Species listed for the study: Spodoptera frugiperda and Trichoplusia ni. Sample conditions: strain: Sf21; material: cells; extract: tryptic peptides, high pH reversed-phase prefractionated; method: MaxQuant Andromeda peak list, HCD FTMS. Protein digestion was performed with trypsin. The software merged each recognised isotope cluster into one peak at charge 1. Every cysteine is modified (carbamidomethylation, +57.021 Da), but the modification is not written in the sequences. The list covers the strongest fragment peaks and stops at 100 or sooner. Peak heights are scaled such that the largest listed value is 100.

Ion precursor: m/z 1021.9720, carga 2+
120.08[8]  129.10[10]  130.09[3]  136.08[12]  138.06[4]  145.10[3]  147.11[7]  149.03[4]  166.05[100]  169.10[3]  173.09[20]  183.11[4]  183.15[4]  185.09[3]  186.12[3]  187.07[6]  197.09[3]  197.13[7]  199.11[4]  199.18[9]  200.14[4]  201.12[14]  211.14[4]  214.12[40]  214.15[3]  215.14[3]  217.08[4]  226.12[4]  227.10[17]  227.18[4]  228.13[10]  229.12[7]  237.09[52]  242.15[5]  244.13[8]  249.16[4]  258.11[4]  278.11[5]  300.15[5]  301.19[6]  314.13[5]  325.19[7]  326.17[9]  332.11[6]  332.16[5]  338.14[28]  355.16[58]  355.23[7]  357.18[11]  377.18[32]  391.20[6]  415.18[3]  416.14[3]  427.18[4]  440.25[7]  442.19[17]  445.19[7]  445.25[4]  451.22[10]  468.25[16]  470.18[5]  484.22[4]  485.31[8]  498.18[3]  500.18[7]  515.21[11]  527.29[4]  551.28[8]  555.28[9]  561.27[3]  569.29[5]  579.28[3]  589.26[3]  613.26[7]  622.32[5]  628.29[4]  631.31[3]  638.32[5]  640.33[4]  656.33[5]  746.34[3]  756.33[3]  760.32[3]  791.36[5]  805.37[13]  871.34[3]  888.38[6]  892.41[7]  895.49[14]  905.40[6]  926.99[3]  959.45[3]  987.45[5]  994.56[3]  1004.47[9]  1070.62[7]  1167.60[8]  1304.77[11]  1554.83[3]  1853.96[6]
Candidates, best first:
- VNYLGEDNVFSPEQITAM[Oxidation] (highly likely)
Elemental formula: C89H135N21O32S
Theoretical neutral mass: 2041.9303 Da
Precursor mass error: -0.4 ppm
Bonds covered: 12 of 17
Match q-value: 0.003
Measured neutral mass: 2041.929 Da
Residues the ladder does not order: V1-N2, L4-D7, P12-E13
Assigned peaks: [(120.08, "imm F"), (136.08, "imm Y"), (166.05, "y1"), (173.09, "y2-CH4SO"), (186.12, "a2"), (197.09, "b2-NH3"), (214.12, "b2"), (237.09, "y2"), (300.15, "internal LGE"), (314.13, "internal SPE"), (332.16, "internal FSP"), (338.14, "y3"), (355.16, "internal PEQ"), (377.18, "b3"), (391.20, "internal NYL"), (415.18, "internal LGED"), (416.14, "internal GEDN"), (442.19, "internal SPEQ"), (451.22, "y4"), (468.25, "internal PEQI"), (561.27, "y5-H2O"), (569.29, "internal PEQIT"), (579.28, "y5"), (640.33, "internal PEQITA"), (791.36, "b7"), (805.37, "y7"), (888.38, "b8-NH3"), (892.41, "y8"), (905.40, "b8"), (987.45, "b9-NH3"), (1004.47, "b9")]